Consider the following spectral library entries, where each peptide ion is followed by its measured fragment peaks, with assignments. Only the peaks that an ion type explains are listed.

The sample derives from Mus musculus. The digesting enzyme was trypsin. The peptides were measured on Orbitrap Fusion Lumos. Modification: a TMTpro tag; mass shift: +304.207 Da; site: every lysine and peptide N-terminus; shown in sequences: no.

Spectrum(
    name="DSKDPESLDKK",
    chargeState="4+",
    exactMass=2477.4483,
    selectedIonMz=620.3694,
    peakList={1595.843: (9, "b9"), 1424.853: (51, "y7"), 1198.759: (10, "y5"), 1111.732: (4, "y4"), 1054.598: (100, "b4"), 883.619: (15, "y2"), 687.075: (4, "y10 3+"), 616.114: (6, "precursor-NH3 4+"), 451.318: (22, "y1"), 420.240: (17, "b1"), 305.213: (18, "whole tag")}
)
Est. probability: 0.99

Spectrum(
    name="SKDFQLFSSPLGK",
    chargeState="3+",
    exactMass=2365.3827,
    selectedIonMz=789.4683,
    peakList={1543.870: (8, "b8-H2O"), 1474.853: (24, "b7"), 1446.857: (10, "a7"), 1327.786: (54, "b6"), 1299.792: (11, "a6"), 1214.702: (87, "b5"), 1186.707: (10, "a5"), 1152.691: (8, "y8"), 1086.646: (13, "b4"), 1039.608: (26, "y7"), 939.575: (41, "b3"), 892.542: (26, "y6"), 815.951: (7, "b9-H2O 2+"), 805.510: (26, "y5"), 718.478: (100, "y4"), 621.427: (18, "y3"), 508.341: (67, "y2"), 451.320: (25, "y1"), 305.214: (19, "whole tag"), 211.144: (5, "int(PL)"), 183.148: (11, "int(PL-CO)"), 120.080: (5, "imm. F")}
)
Est. probability: 0.99

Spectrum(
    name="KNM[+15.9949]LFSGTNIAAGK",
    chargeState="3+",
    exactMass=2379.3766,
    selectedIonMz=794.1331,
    peakList={1553.893: (31, "b9-CH4SO"), 1439.858: (11, "b8-CH4SO"), 1345.777: (10, "b6"), 1281.783: (16, "b6-CH4SO"), 1258.747: (15, "b5"), 1194.755: (22, "b5-CH4SO"), 1122.648: (22, "y9"), 1047.682: (21, "b4-CH4SO"), 1035.610: (16, "y8"), 978.597: (9, "y7"), 934.601: (7, "b3-CH4SO"), 877.546: (13, "y6"), 809.448: (17, "b9 2+"), 800.941: (11, "b9-NH3 2+"), 763.502: (13, "y5"), 737.516: (11, "b1"), 650.416: (100, "y4"), 579.379: (88, "y3"), 556.343: (14, "b4 2+"), 508.342: (78, "y2"), 499.801: (13, "b3 2+"), 480.793: (7, "y7-H2O 2+"), 451.320: (26, "y1"), 426.283: (9, "b2 2+"), 305.214: (28, "whole tag")}
)
Est. probability: 0.99